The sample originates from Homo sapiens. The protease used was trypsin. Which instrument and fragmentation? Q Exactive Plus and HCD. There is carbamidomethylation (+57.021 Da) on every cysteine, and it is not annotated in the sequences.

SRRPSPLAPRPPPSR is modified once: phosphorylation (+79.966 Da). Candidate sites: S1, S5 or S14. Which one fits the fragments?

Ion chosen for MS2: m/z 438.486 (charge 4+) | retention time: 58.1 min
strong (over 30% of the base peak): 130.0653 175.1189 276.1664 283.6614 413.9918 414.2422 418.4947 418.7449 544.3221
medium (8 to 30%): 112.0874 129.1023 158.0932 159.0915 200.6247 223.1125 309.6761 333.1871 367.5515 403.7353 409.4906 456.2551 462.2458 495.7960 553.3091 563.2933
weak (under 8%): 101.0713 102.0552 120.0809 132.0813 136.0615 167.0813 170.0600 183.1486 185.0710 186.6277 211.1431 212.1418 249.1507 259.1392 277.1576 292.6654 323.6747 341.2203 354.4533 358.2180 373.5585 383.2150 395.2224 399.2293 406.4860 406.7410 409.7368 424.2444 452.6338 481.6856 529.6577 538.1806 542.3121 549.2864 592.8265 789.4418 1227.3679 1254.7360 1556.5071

The signal assigned to b3++ at 200.6247 and b4++ at 249.1507 is compatible with S5 and not with S1. The evidence from y9++ at 495.7960, y10++ at 544.3221 and y5+ at 553.3091 fits S5 and not S14. The modified site is S5, giving SRRPS[Phospho]PLAPRPPPSR.

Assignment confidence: near certain
Peak annotations: 112.0874 = Imm-R-NH3, 158.0932 = y1-NH3+, 175.1189 = y1+, 183.1486 = internal PL-CO, 200.6247 = b3++, 211.1431 = internal PL, 249.1507 = b4++, 277.1576 = y5++, 283.6614 = b5-H3PO4++, 383.2150 = b3-NH3+, 395.2224 = y7-NH3++, 403.7353 = y7++, 413.9918 = p-H3PO4++++, 414.2422 = p-H3PO4++++ isotope, 424.2444 = b8-H3PO4++, 456.2551 = y4+, 495.7960 = y9++, 544.3221 = y10++, 553.3091 = y5+, 789.4418 = y7-NH3+